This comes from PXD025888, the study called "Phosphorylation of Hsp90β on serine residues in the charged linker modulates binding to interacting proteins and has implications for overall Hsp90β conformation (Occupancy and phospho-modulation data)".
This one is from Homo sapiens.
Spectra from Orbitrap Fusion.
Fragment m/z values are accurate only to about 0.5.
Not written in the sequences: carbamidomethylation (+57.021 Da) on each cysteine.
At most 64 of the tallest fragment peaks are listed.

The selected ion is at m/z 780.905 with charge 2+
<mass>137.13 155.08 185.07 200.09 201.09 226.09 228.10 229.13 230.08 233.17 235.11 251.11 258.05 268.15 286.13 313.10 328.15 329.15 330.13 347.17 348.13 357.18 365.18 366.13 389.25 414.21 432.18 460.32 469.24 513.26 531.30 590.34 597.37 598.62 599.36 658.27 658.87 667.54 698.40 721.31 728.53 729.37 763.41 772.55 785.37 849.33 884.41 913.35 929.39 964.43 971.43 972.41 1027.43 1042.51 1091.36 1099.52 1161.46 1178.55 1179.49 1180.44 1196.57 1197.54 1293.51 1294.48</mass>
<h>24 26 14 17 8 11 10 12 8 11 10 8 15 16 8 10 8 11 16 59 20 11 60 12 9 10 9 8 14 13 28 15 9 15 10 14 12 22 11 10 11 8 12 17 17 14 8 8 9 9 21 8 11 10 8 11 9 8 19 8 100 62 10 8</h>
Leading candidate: NLHPQSWTQSNIK(+8)
Probability: 99%
Other candidates: none close
Modifications: a heavy SILAC label on K13 | Elemental formula: C62[13C]6H105N19[15N]2O21 | Intensity explained: 58% | Measured neutral mass: 1559.795 Da | Order taken from the database: N1-L2
Annotated peaks: 137.13 y1-H2O, 155.08 y1, 200.09 a2, 228.10 b2, 251.11 y2-NH3, 268.15 y2, 347.17 b3-H2O, 365.18 b3, 366.13 b3 iso1, 432.18 b7²⁺, 469.24 y4, 590.34 b5, 597.37 y5, 667.54 y11²⁺, 698.40 y6, 884.41 y7, 964.43 b8, 971.43 y8, 972.41 y8 iso1, 1099.52 y9, 1161.46 b10-H2O, 1178.55 y10-H2O, 1179.49 b10, 1180.44 b10 iso1, 1196.57 y10, 1197.54 y10 iso1, 1293.51 b11, 1294.48 b11 iso1